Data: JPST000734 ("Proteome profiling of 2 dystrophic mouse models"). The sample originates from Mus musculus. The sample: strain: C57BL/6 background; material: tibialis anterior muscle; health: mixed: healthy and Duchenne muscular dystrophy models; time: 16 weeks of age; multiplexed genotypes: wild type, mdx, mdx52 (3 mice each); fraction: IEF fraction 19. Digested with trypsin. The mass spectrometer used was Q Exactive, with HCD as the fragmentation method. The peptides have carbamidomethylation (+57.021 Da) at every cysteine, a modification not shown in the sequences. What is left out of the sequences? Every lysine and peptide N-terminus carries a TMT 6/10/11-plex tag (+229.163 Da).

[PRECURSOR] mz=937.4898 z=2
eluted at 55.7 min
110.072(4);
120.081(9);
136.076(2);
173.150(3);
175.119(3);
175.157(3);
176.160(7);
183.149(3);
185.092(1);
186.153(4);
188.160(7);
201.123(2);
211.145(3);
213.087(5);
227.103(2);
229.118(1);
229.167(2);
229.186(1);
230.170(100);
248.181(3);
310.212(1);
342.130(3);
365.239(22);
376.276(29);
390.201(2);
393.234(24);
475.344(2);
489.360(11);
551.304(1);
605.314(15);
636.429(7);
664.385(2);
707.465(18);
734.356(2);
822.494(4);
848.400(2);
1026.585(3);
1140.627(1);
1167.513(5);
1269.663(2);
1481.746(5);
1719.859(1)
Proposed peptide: YPDENGFDAFLK (confidence 0.99)
Formula: C82[13C]8H130N16[15N]2O25 | Calculated mass: 1872.9664 Da | Precursor mass error: -0.7 ppm | Intensity explained: 83% | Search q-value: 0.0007 | Protein match: Nardilysin (Nrdc, Q8BHG1) | Protein positions: 257-268 | Taxon: Mus musculus | Neutral mass: 1872.965 Da
Peak identities:
ion	m/z
Imm-F	120.081
Imm-Y	136.076
internal PD-28	185.092
internal PD	213.087
whole tag	230.170
internal PDE	342.130
a1	365.239
y1	376.276
b1	393.234
y2	489.360
b3	605.314
y3	636.429
y4	707.465
b4	734.356
y5	822.494
b5	848.400
y7	1026.585
y8	1140.627
b8	1167.513
y9	1269.663
y11	1481.746